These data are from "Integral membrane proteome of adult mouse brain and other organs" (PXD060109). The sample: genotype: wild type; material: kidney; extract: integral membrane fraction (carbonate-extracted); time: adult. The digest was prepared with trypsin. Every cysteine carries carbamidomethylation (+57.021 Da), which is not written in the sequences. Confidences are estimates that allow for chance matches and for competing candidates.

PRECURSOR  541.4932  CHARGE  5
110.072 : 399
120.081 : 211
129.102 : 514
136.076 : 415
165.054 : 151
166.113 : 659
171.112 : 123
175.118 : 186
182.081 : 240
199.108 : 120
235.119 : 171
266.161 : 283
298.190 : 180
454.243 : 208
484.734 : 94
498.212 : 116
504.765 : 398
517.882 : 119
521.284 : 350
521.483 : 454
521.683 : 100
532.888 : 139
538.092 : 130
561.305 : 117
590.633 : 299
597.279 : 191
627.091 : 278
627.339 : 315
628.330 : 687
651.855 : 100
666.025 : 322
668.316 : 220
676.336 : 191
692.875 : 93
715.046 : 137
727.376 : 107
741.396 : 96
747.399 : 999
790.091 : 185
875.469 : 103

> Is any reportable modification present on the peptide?
No, none.

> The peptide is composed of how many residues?
22 amino acid residues.

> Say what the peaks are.
mz,ion
175.118,y1 +R
166.113,y2++ +R
454.243,y7++
504.765,y8++ +T
590.633,y14+++
628.330,y15+++ +L
666.025,y16+++ +L
715.046,y17+++ +F
747.399,y18+++ +P
790.091,y19+++ +K
521.284,y21^5 +PH
199.108,b2 +TP
561.305,b5 +HKP
741.396,b12++
727.376,y6-NH3
171.112,a2
538.092,parent-NH3^5
235.119,int(PH)
266.161,int(HK)
110.072,immonium H
120.081,immonium F
136.076,immonium Y
521.483,y21^5 isotope
521.683,y21^5 2nd isotope

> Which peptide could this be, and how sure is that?
TPHKPFLLFRDETLTYAQVDRR (prob. 99%)